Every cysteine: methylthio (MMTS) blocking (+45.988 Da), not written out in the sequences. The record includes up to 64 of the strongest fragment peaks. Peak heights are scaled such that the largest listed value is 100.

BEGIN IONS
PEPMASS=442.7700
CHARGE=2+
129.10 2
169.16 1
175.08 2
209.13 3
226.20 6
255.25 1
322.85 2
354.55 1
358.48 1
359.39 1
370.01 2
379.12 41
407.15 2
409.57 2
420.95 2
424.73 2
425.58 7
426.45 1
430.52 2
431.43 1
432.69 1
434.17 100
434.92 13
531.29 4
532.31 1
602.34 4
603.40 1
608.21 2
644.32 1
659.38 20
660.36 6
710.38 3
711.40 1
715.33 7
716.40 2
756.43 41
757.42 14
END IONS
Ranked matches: {"KPGATAALR": "almost certain, 99%"}
Modified residues: none | Precursor error: +1.7 ppm | Intensity explained: 80% | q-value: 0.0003 | Species: Bemisia tabaci
Assignments:
mz,ion
209.13,b2-NH3
226.20,b2
379.12,y8(2+)
434.17,parent-H2O(2+)
531.29,y5
532.31,y5 isotope
602.34,y6
603.40,y6 isotope
659.38,y7
660.36,y7 isotope
710.38,b8
711.40,b8 isotope
756.43,y8
757.42,y8 isotope

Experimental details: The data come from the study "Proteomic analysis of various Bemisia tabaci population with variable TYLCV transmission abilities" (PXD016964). Organism: Bemisia tabaci. The sample: material: whole adult insects; medium: cotton seedlings. The proteins had been digested by trypsin. What were the spectra measured on? LTQ Orbitrap Velos. The fragment scans are low resolution (about ±0.5 m/z).